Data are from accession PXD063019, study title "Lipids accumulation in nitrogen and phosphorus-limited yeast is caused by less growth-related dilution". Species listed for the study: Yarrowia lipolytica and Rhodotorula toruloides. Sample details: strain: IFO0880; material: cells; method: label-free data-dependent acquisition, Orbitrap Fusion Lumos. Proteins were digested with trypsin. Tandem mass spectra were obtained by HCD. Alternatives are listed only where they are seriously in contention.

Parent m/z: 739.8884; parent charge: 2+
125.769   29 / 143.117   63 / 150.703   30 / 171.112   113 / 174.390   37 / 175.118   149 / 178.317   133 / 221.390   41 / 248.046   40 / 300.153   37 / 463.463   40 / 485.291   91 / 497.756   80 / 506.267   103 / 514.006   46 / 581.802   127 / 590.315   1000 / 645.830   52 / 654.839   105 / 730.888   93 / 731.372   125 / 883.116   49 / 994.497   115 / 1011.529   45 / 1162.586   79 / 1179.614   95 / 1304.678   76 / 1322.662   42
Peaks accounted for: 175.118: y1 +R, 485.291: y4 +GPR, 1011.529: y9, 506.267: y9^2+, 1179.614: y11 +PA, 590.315: y11^2+, 654.839: y12^2+ +E, 171.112: b2 +AV, 300.153: b3 +E, 497.756: y9-NH3^2+, 1162.586: y11-NH3, 581.802: y11-NH3^2+, 645.830: y12-H2O^2+, 143.117: a2, 730.888: precursor-H2O^2+, 731.372: precursor-NH3^2+
Candidates:
- AVEPAPVSNEGPRR [fairly high, 90%]
Molecular formula: C62H103N21O21; Calculated mass: 1477.7637 Da; Precursor error: -1.0 ppm; Protein: BY PROTMAP: gi|472587049|gb|EMS24548.1| MFS transporter, siderochrome-iron transporter [Rhodosporidium toruloides NP11] gi|647394766|emb|CDR36000.1| RHTO0S01e11980g1_1 [Rhodosporidium toruloides] (FGENESH: predicted gene_2.369, A0A0K3C6P7); Protein positions: 254-267; Species: Rhodotorula toruloides; Precursor neutral mass: 1477.762 Da; Order not fixed by the main ion series: A1-V2, P4-A5, P6-E10, G11-R13